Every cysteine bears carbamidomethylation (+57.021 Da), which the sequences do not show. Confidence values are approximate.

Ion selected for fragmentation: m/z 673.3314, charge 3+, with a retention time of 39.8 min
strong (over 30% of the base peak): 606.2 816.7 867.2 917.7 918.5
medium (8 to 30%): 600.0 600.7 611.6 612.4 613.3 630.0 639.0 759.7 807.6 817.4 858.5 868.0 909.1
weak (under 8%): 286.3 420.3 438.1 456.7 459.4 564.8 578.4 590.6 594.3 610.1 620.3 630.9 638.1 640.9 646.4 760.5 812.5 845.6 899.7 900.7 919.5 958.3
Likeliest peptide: ALTTNCVWTIEM[+15.9949]KP[+15.9949]GHK (prob. 15%) or ALTTNCVW[+15.9949]TIEM[+15.9949]KPGHK (prob. 10%) or another sequence or form (prob. 75%)
Too few site-determining ions to place the modification firmly.
Neutral mass: 2016.972 Da
Fragment annotation (best match):
  286.3 b3
  612.4 y15(3+)
  630.0 y10(2+)
  759.7 y12(2+)
  807.6 y13-H2O(2+)
  816.7 y13(2+)
  858.5 y7
  867.2 y14(2+)
  917.7 y15(2+)

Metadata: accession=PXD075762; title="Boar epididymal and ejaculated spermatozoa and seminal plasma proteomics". The sample analysed here came from Sus scrofa domesticus. Protease for the digest: trypsin. Instrument: LTQ Orbitrap Velos, CID. Fragment m/z values are accurate only to about 0.5.